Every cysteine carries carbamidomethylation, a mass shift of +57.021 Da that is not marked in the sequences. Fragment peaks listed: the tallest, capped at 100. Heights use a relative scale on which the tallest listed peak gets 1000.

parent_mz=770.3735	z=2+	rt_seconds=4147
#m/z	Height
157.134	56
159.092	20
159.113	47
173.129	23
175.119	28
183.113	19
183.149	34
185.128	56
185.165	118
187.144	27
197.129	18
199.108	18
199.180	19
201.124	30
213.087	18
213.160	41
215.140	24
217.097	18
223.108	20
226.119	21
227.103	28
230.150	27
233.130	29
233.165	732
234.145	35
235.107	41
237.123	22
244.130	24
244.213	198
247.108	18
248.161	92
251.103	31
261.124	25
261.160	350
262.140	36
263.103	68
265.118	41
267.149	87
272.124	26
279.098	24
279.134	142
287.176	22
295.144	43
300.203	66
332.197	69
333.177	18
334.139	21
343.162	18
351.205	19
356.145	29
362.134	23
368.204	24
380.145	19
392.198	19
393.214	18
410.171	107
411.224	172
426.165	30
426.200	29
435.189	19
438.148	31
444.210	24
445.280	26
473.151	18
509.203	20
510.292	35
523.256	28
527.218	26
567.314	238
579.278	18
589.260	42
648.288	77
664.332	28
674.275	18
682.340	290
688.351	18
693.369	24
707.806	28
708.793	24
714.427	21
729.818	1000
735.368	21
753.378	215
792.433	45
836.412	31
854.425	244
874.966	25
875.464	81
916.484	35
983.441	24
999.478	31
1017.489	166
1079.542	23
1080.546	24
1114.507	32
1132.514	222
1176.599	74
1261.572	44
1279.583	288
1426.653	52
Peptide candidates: {"IFFDYTAN[Deamidated]GVYTK": "high"}
Elemental formula: C74H102N14O22
Calculated monoisotopic mass: 1538.7293 Da
Mass error: +2.0 ppm
Intensity explained: 55%
Bond coverage: 11 of 12
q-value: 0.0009
From protein: Molybdenum cofactor sulfurase putative (EHI_194600, C4LZX1)
Position in protein: 87-99
Residues the ladder does not order: T12-K13
Identified fragments: 248.16: y2, 411.22: y3, 510.29: y4, 567.31: y5, 682.34: y6, 753.38: y7, 854.43: y8, 1017.49: y9, 1132.51: y10, 1279.58: y11, 1426.65: y12, 261.16: b2, 523.26: b4, 230.15: y2-H2O, 393.21: y3-H2O, 664.33: y6-H2O, 735.37: y7-H2O, 836.41: y8-H2O, 999.48: y9-H2O, 1114.51: y10-H2O, 1261.57: y11-H2O, 233.17: a2, 235.11: internal FD-CO, 237.12: internal YT-CO, 247.11: internal YT-H2O, 251.10: internal DY-CO, 263.10: internal FD, 265.12: internal YT, 267.15: internal FF-CO, 272.12: internal N[Deamidated]GV, 279.10: internal DY, 295.14: internal FF, 343.16: internal AN[Deamidated]GV, 362.13: internal DYT-H2O, 380.15: internal DYT, 410.17: internal FFD, 426.17: internal FDY, 435.19: internal N[Deamidated]GVY, 527.22: internal FDYT

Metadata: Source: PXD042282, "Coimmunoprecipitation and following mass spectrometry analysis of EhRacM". Sampled organism(s): Entamoeba histolytica HM-1:IMSS. Sample conditions: strain: HM-1:IMSS; material: trophozoites; genotype: HA-EhRacM overexpression; treatment: DSP crosslinking; medium: BIS medium; extract: anti-HA co-immunoprecipitation eluate. Protease used: trypsin. Instrument: Orbitrap Fusion Lumos.